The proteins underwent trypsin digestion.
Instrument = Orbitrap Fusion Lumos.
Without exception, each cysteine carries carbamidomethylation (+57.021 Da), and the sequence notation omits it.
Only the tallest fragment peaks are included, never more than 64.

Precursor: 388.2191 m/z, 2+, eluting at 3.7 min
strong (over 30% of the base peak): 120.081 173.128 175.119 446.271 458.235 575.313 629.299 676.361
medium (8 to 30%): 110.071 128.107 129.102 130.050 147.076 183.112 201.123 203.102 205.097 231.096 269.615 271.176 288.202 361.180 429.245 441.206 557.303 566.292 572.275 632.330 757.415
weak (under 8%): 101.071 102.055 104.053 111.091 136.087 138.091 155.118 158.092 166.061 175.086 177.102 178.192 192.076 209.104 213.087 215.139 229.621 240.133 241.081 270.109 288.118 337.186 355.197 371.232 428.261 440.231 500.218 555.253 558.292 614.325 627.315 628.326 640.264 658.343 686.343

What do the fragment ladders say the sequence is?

Precursor m/z = 388.2191, charge = 2+, neutral mass = 774.424 Da.

In the y series, reading runs from the C-terminus and begins at water plus a proton (19.018):
y1 175.119: +156.101 = R
y2 288.202: +113.083 = L/I
y4 446.271: +158.069 = perhaps A + S, or G + T (order unknown)
y5 575.313: +129.042 = E
y6 676.361: +101.048 = T
MH+ exceeds the last y ion by 99.07, corresponding to V

That gives VTE[158.069 Da]LR; these steps do not settle the rest. L is written for L/I.

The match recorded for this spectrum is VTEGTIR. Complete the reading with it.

Gap 158.069 -> GT (158.069)
Calculated mass 774.424 Da; observed 774.424 Da.

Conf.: near certain
Ions assigned: 102.055 (Imm-E) | 158.092 (y1-NH3) | 173.128 (a2) | 175.119 (y1) | 183.112 (b2-H2O) | 201.123 (b2) | 203.102 (int. TE-CO) | 213.087 (int. TE-H2O) | 215.139 (int. TI) | 231.096 (int. TE) | 270.109 (int. TEG-H2O) | 271.176 (y2-NH3) | 288.118 (int. TEG) | 288.202 (y2) | 428.261 (y4-H2O) | 429.245 (y4-NH3) | 446.271 (y4) | 557.303 (y5-H2O) | 558.292 (y5-NH3) | 575.313 (y5) | 676.361 (y6)